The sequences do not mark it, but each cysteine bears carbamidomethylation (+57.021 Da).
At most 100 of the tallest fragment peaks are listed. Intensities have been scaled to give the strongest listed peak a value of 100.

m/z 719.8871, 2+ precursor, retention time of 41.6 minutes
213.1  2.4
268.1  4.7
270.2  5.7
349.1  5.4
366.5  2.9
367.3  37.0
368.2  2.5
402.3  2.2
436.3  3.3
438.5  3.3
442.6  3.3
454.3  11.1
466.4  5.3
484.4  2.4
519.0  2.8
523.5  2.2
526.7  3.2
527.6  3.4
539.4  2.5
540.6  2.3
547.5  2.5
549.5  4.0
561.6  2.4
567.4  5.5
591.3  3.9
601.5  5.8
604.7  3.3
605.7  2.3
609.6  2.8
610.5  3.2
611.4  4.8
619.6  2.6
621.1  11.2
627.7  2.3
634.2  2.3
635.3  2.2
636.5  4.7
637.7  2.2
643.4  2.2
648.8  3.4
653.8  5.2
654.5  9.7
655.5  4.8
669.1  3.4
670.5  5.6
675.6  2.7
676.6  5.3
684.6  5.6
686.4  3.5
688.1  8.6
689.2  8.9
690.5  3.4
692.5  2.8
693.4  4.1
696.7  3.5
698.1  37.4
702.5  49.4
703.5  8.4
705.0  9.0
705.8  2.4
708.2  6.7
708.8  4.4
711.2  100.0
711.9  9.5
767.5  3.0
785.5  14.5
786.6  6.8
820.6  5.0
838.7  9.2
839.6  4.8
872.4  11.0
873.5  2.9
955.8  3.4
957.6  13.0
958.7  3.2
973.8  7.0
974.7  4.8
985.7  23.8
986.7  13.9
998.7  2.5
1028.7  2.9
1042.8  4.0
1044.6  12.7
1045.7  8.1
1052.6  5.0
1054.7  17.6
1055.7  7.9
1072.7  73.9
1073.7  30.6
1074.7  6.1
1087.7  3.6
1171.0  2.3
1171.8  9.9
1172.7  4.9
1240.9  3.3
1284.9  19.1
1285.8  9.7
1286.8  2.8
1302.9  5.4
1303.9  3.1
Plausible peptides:
1. TR(+10.01)VVTSPSFSPDK(+8.01) 0.99
Modifications: a heavy SILAC label on R2 and a heavy SILAC label on K13 | Formula: C50[13C]12H101N11[15N]6O21 | Backbone bonds with an ion: 9 of 12 | Protein's organism: Staphylococcus aureus | Measured neutral mass: 1437.760 Da
What each peak is: 270.2 -> y2 | 367.3 -> y3 or b3 | 436.3 -> y4-H2O | 438.5 -> a4 | 454.3 -> y4 | 466.4 -> b4 | 539.4 -> a5 | 549.5 -> b5-H2O | 567.4 -> b5 | 601.5 -> y5 | 636.5 -> b6-H2O | 637.7 -> b6-H2O isotope | 654.5 -> b6 | 655.5 -> b6 isotope | 670.5 -> y6-H2O | 711.2 -> precursor-H2O²⁺ | 767.5 -> y7-H2O | 785.5 -> y7 | 786.6 -> y7 isotope | 820.6 -> b8-H2O | 838.7 -> b8 | 839.6 -> b8 isotope | 872.4 -> y8 | 873.5 -> y8 isotope | 957.6 -> a9 | 985.7 -> b9 | 986.7 -> b9 isotope | 1044.6 -> a10 | 1054.7 -> b10-H2O or y10-H2O | 1072.7 -> y10 | 1073.7 -> y10 isotope | 1171.8 -> y11 | 1172.7 -> y11 isotope | 1284.9 -> b12 | 1285.8 -> b12 isotope

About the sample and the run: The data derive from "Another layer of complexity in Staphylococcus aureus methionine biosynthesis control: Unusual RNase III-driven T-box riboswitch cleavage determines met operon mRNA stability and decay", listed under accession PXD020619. Organism of origin: Staphylococcus aureus subsp. aureus str. Newman. The digestion used trypsin. For these spectra the fragmentation method was CID. The fragment scans are low resolution (about ±0.5 m/z).